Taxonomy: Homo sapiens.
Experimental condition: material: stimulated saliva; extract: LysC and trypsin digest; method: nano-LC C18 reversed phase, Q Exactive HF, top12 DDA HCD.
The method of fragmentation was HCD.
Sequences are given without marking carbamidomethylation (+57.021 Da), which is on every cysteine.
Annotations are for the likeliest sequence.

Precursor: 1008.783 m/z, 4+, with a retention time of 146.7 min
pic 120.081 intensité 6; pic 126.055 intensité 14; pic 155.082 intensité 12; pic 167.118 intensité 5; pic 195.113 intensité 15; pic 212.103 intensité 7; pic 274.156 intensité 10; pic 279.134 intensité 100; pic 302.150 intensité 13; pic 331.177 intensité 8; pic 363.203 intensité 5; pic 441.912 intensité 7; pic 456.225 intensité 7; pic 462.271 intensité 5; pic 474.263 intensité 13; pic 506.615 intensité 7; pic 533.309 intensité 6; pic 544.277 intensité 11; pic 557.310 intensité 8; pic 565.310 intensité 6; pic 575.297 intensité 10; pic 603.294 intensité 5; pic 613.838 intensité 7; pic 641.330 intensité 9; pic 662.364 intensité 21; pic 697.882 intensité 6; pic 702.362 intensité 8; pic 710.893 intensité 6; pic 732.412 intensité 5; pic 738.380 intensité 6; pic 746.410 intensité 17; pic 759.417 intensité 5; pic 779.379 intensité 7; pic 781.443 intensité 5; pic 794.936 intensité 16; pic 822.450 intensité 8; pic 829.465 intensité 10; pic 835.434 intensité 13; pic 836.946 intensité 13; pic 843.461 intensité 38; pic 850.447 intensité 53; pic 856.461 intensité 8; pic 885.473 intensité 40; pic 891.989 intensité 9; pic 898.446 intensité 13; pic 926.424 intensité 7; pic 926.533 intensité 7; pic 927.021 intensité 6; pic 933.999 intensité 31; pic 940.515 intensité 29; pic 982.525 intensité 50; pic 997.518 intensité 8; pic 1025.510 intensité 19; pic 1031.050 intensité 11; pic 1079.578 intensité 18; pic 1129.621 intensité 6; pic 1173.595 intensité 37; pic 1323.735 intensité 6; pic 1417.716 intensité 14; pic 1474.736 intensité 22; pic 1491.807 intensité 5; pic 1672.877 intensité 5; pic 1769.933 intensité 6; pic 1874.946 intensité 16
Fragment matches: y2 (279.134); y5 (544.277); y6 (641.330); y7 (738.380); y8 (835.434); y16 (1672.877); y16^2+ (836.946); y17 (1769.933); y17^2+ (885.473); y18^2+ (933.999); y19^2+ (982.525); y20^2+ (1031.050); y21^2+ (1079.578); b2 (155.082); b9 (850.447); b12 (1173.595); b14 (1417.716); b15 (1474.736); b19 (1874.946); a9 (822.450); int PP-CO (167.118); int PP (195.113); int GPG (212.103); int PFG (302.150); int PPPA (363.203); int PFGPG (456.225); int PPGPL (462.271); int PPGPLA (533.309); int PPPPPA (557.310); int PFGPGF (603.294); F immonium (120.081)
Leading candidate: GPYPPGPLAPPQ(+0.98)PFGPGFVPPPPPPPYGPGRIPPPPPAPY - very likely
Cleavages seen: 16 of 39; Protein: Submaxillary gland androgen-regulated protein 3B (SMR3B, P02814); Residues: 28-67; Organism: Homo sapiens